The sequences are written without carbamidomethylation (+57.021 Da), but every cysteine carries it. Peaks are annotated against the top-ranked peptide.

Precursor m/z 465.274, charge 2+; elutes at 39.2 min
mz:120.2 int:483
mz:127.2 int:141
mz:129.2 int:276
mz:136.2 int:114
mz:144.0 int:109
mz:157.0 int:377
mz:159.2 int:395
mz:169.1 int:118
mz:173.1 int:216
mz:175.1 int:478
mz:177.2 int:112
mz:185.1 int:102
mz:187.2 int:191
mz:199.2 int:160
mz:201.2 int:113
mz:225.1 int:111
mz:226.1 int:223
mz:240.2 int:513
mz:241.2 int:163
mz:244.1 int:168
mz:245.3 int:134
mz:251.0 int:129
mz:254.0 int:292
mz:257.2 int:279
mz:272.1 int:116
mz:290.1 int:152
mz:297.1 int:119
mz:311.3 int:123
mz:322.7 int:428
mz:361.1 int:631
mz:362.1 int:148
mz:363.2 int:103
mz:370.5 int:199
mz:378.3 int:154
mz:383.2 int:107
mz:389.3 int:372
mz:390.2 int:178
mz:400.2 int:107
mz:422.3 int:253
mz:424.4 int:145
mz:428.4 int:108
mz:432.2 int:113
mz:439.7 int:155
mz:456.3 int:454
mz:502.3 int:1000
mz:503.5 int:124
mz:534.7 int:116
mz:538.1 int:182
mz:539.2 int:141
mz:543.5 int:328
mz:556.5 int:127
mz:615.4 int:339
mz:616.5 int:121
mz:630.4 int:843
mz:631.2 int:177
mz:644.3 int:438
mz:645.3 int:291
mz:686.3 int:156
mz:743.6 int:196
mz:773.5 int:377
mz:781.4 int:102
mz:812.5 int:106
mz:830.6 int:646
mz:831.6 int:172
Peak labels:
175.1	y1 +R
290.1	y2 +D
389.3	y3 +V
502.3	y4 +L
615.4	y5 +L
686.3	y6 +A
773.5	y7 +S
830.6	y8 +G
157.0	b2 +VG
244.1	b3 +S
428.4	b5 +AL
226.1	b3-H2O
129.2	a2
456.3	p-H2O++
503.5	y4 13C
616.5	y5 13C
831.6	y8 13C
Proposed peptide: VGSALLVDR - confident
Elemental formula: C40H72N12O13; Monoisotopic mass: 928.5342 Da; Matched intensity: 36%; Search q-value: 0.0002; Taxon: Methylorubrum extorquens; Measured neutral mass: 928.533 Da; Order not fixed by the main ion series: none

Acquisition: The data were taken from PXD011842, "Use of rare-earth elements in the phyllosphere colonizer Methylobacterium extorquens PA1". Species: Methylorubrum extorquens PA1. Conditions of this sample: strain: PA1; material: bacterial cells; setting: in planta (Arabidopsis thaliana phyllosphere). Digested with trypsin. The fragmentation method was HCD, and the measurements were made on Orbitrap Fusion. MS2 resolution: low (0.5 m/z tolerance).